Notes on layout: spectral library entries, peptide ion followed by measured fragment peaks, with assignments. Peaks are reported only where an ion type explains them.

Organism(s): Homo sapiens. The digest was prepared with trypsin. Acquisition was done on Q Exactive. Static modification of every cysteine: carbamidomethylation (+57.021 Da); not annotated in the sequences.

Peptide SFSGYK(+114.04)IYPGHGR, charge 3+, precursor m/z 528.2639
110.072[5%] <Imm-H>
120.081[46%] <Imm-F>
136.076[52%] <Imm-Y>
175.119[5%] <y1>
207.113[100%] <a2>
235.107[23%] <b2>
262.139[18%] <y5++>
369.194[6%] <y3>
426.221[15%] <y4>
506.243[6%] <y5-NH3>
523.273[89%] <y5>
686.339[34%] <y6>
799.418[27%] <y7>
Confidence: 0.99